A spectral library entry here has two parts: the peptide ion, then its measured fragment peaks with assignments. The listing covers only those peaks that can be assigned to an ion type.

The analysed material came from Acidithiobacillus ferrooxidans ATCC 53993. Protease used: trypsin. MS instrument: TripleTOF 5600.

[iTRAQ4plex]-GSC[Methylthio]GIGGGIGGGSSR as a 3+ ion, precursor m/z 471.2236
175.119 138 y(1)
202.131 99 b(1)
289.165 193 b(2)
389.175 56 y(4)-17
406.209 111 y(4)
410.171 139 a(3)
438.162 137 b(3)
463.221 158 y(5)
495.182 845 b(4)
502.232 83 y(6)-18
520.248 999 y(6)
580.271 234 a(5)
608.268 228 b(5)
633.320 77 y(7)
665.289 138 b(6)
722.309 215 b(7)
779.323 199 b(8)
Conf.: 0.99

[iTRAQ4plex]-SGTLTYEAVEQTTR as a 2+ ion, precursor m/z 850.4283
145.111 41 intact tag
175.120 43 y(1)
204.146 33 a(1)
232.144 73 b(1)
362.217 98 a(3)
372.201 114 b(3)-18
485.283 81 b(4)-18
503.300 106 b(4)
505.280 82 y(4)
634.321 66 y(5)
733.375 58 y(6)
749.402 91 b(6)-18
767.406 82 b(6)
804.425 282 y(7)
896.438 99 b(7)
933.463 183 y(8)
967.483 131 b(8)
1066.544 131 b(9)
1096.517 371 y(9)
1179.563 41 y(10)-18
1195.608 41 b(10)
1197.561 496 y(10)
1310.676 222 y(11)
1468.724 200 y(13)
1699.853 999 precursor
Conf.: 0.99

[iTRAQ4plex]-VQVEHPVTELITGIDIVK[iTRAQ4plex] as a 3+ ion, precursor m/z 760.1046
291.214 617 y(1)
372.240 195 b(2)
390.281 446 y(2)
471.302 321 b(3)
503.356 340 y(3)
600.340 999 b(4)
618.386 410 y(4)
709.404 274 a(5)
737.397 671 b(5)
788.494 337 y(6)
889.531 496 y(7)
1017.536 182 b(8)-17
1145.598 336 b(9)-18
Conf.: 0.99